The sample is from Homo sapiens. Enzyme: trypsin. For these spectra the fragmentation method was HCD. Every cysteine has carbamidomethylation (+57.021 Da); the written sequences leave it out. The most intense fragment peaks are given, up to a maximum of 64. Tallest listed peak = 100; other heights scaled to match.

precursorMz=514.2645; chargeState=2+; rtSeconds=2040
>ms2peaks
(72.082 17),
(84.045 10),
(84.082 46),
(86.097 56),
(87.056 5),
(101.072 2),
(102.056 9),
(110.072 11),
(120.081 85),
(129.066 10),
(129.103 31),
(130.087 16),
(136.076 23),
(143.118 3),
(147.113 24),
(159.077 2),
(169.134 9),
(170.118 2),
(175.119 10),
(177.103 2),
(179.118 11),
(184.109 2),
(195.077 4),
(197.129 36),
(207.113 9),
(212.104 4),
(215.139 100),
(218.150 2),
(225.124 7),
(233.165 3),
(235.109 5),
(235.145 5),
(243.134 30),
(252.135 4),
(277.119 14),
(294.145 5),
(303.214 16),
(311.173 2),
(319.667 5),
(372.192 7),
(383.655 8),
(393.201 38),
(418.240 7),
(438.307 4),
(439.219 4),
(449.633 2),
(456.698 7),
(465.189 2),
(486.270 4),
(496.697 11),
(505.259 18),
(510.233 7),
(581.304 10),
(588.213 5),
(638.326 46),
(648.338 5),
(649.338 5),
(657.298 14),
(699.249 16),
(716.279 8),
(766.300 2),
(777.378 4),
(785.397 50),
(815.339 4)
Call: EIFGYDRK
Reliability: high, 99%
Other candidates: none in contention
Molecular formula: C47H70N12O14
Calculated mass: 1026.5134 Da
Matched intensity: 68%
Bonds covered: 6 of 7
Interpreted peaks: 215.139 [a_2], 120.081 [imm F], 86.097 [imm L/I], 785.397 [y_6], 84.082 [imm K-NH3], 638.326 [y_5], 393.201 [y_6++], 129.103 [y_1-H2O], 243.134 [b_2], 147.113 [y_1], 136.076 [imm Y], 505.259 [p-H2O++], 303.214 [y_2], 130.087 [y_1-NH3], 84.045 [imm E-H2O], 581.304 [y_4], 102.056 [a_1], 418.240 [y_3], 225.124 [b_2-H2O], 372.192 [b_3-H2O], 319.667 [y_5++]